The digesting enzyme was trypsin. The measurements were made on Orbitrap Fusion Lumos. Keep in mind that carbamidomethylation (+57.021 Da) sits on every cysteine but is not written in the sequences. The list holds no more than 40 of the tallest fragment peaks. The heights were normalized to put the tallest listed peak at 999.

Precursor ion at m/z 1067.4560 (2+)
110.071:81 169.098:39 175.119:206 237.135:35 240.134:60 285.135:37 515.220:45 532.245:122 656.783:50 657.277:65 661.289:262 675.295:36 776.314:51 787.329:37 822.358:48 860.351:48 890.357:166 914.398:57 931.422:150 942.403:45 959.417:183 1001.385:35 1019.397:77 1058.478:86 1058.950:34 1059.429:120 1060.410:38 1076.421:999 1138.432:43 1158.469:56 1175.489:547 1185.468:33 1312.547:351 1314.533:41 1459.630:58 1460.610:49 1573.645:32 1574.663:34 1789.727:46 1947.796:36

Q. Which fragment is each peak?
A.
y1	175.119
y4	532.245
y5	661.289
y6	776.314
y7	890.357
y8	1019.397
y9	1076.421
y10	1175.489
y11	1312.547
y11 2+	656.783
y12	1459.630
y13	1573.645
y13 2+	787.329
y15	1789.727
y17	1947.796
b7	675.295
b8	822.358
b9	959.417
b10	1058.478
y4-NH3	515.220
y8-H2O	1001.385
y10-NH3	1158.469
b2-H2O	169.098
b3-H2O	240.134
b7-H2O	657.277
b9-NH3	942.403
a9	931.422
p-NH3 2+	1058.950
HV internal	237.135
FH internal	285.135
immonium H	110.071

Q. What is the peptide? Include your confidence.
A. VSASSENFHVGENDENQDR (prob. 0.99)

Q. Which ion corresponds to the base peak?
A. Identity of m/z 1076.421: y9 - the last 9 residues (GENDENQDR), charge 1+.

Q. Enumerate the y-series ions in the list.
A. y1, y4, y5, y6, y7, y8, y9, y10, y11, y12, y13, y15 and y17.

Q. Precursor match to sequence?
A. By calculation the m/z is 1067.4570, which means an error of -1.0 ppm.

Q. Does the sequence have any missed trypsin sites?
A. No.